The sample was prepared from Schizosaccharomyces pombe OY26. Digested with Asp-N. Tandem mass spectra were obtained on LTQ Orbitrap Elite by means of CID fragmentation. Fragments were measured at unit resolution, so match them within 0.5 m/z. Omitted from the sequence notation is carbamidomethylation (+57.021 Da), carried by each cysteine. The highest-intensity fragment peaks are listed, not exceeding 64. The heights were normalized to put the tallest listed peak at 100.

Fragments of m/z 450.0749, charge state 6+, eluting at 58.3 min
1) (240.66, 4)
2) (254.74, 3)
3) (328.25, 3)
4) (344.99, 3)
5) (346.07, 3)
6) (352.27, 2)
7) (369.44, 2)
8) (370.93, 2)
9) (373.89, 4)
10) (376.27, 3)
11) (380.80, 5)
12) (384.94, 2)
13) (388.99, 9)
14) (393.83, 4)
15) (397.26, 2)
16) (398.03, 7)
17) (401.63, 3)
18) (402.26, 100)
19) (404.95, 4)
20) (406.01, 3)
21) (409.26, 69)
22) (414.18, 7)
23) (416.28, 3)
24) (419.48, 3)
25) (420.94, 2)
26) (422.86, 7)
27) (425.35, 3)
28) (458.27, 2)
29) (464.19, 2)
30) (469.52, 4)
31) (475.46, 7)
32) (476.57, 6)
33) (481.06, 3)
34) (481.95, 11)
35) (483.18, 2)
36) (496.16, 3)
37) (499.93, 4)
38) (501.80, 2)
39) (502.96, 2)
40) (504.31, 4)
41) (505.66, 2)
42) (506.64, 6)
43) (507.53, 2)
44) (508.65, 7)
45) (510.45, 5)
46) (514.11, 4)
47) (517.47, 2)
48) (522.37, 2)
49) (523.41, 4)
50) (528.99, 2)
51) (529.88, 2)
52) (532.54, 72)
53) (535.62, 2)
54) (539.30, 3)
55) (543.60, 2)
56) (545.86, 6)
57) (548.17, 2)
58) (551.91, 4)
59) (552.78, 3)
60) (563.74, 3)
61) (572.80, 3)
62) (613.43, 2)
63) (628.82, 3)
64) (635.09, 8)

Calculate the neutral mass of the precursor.
From (m/z − 1.00728) × 6 we get 2694.406 Da.

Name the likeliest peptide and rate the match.
1. DRVHFIFKHKNPLTGEYSEKHL - confident, 99%

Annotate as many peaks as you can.
y(6)(2+) = 388.99, y(3) = 397.26, y(8)(2+) = 481.95, y(9)(2+) = 532.54, b(16)-18(3+) or b(16)-17(3+) = 635.09

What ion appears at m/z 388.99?
m/z 388.99 is due to y(6)(2+), that is, the last 6 residues (YSEKHL), charge 2+.